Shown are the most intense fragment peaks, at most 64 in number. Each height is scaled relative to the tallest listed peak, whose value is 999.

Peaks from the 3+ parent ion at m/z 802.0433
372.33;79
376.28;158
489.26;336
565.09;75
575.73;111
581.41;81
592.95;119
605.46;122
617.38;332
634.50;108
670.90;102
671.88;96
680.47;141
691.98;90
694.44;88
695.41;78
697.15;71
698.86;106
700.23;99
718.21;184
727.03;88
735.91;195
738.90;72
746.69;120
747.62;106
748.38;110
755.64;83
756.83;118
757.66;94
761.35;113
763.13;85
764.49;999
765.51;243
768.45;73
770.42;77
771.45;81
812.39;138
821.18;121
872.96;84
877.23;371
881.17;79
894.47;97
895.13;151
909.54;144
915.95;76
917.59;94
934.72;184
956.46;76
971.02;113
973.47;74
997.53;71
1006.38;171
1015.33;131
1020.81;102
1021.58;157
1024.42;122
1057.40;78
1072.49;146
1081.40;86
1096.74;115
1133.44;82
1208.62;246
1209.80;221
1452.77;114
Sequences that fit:
1. NTAAVDHEADGSTNSGIFQINSR (prob. 0.90)
Modified residues: none
Chemical formula: C98H154N32O39
Theoretical neutral mass: 2403.1051 Da
Matched intensity: 37%
Bonds covered: 9 of 22
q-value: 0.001
Measured neutral mass: 2403.108 Da
Termini: one end was not made by the enzyme
Order not fixed by the main ion series: N1-A9, S12-N14, G16-I17, N21-R23
Marked peaks: 376.28 = y3, 489.26 = y4, 575.73 = b12-H2O^2, 617.38 = y5, 727.03 = b15-H2O^2, 735.91 = b15^2, 748.38 = y14^2, 764.49 = y6, 765.51 = y6 13C, 821.18 = b17^2, 894.47 = b18^2, 909.54 = b9, 1021.58 = y9, 1024.42 = b10, 1081.40 = b11

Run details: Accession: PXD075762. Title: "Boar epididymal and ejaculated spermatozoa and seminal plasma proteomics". The material is from Sus scrofa domesticus. Conditions of this sample: strain: Pietrain; material: ejaculated spermatozoa; health: mature fertile; fraction: gel band 18; extract: SDS extraction, SDS-PAGE in-gel tryptic digest. Digestion of the proteins employed trypsin. MS/MS on LTQ Orbitrap Velos, fragmentation by CID. Fragment m/z values are accurate only to about 0.5.